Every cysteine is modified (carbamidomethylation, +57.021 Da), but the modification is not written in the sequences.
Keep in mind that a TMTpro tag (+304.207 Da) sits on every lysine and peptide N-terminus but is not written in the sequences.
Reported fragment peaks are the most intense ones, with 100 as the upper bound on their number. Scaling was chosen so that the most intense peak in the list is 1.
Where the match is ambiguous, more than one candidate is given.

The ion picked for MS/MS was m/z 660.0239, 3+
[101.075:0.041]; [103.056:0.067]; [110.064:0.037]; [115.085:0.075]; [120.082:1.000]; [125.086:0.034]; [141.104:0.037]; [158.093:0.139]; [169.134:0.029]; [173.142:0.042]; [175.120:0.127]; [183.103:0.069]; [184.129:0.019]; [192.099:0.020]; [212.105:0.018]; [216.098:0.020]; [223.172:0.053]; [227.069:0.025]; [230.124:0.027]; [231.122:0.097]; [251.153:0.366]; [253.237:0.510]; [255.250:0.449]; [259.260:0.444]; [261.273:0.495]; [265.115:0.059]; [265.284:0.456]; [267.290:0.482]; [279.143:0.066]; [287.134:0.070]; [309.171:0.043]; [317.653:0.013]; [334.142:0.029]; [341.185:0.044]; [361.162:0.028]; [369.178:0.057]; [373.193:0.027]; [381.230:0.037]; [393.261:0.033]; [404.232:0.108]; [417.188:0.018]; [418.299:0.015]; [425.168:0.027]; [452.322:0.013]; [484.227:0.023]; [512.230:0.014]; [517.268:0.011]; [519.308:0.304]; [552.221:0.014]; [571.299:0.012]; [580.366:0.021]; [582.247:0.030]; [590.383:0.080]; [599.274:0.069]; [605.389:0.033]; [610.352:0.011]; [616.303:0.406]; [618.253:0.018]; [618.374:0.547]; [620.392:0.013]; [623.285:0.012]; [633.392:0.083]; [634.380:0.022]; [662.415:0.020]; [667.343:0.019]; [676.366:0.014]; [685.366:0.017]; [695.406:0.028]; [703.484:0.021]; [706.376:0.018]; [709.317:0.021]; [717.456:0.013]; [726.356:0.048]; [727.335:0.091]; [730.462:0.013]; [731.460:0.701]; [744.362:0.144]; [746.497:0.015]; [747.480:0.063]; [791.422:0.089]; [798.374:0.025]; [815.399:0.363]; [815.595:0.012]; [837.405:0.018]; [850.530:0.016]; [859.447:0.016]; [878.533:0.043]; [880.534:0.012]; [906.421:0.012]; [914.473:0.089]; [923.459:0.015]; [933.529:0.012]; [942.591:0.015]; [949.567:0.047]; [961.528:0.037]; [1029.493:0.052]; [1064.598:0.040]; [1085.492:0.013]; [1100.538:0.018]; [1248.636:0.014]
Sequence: VDVIFADVAQPDQTR
Probability correct: 0.99
Could also be: n/a
Modifications: only the fixed ones
Precursor mass error: +0.3 ppm
Matched intensity: 46%
Backbone bonds with an ion: 11 of 14
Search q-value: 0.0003
Observed mass: 1977.050 Da
Termini: one end was not made by the enzyme
Peaks accounted for:
175.120 y_1+
404.232 y_3+
616.303 y_5+
744.362 y_6+
815.399 y_7+
914.473 y_8+
1029.493 y_9+
1100.538 y_10+
519.308 b_2+
618.374 b_3+
731.460 b_4+
878.533 b_5+
949.567 b_6+
1064.598 b_7+
158.093 y_1-NH3+
599.274 y_5-NH3+
726.356 y_6-H2O+
727.335 y_6-NH3+
798.374 y_7-NH3+
590.383 a_3+
850.530 a_5+
334.142 int FAD
120.082 imm F

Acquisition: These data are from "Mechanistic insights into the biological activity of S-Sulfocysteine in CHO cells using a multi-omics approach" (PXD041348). The sample was taken from Cricetulus griseus. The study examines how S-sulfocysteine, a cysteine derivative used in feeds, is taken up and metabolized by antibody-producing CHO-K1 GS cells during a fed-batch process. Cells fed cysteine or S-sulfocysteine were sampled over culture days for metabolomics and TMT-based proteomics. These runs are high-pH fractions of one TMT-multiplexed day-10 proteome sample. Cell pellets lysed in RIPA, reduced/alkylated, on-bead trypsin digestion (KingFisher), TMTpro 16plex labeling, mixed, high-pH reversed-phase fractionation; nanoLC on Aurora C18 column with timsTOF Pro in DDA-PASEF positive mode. Conditions of this sample: run type: fraction series; strain: CHO-K1 GS; material: cells; extract: tryptic peptides, high pH reversed-phase fraction; fraction: fraction 2. The protease used was trypsin. Acquired on timsTOF Pro.